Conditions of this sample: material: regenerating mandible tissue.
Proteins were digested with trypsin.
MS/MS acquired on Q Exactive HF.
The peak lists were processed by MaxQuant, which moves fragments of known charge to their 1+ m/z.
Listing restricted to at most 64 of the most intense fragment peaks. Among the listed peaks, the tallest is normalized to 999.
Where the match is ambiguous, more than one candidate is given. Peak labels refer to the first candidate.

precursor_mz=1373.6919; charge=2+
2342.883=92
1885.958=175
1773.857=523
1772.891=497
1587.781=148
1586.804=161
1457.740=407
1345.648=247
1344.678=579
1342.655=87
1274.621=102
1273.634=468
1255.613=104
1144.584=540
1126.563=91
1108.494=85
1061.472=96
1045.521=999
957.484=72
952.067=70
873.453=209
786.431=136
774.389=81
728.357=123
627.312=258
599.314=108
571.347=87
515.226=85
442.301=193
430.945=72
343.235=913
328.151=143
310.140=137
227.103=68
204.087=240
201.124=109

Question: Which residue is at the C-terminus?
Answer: Lysine (K).

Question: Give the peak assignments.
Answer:
343.235 → y3
442.301 → y4
571.347 → y5
786.431 → y8
873.453 → y9
1045.521 → y11
1144.584 → y12
1273.634 → y13
1344.678 → y14
1457.740 → y15
1586.804 → y16
1772.891 → y17
1885.958 → y18
201.124 → b2
1126.563 → y12-H2O
1255.613 → y13-H2O
227.103 → int. PE
310.140 → int. PET-H2O
328.151 → int. PET
627.312 → int. PETWI

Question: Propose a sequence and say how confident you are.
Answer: TVFPETWIWELAEVGDSGSAEVPVK
ID confidence: 0.90

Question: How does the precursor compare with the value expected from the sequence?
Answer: The expected m/z is 1373.6842, making the error +5.6 ppm.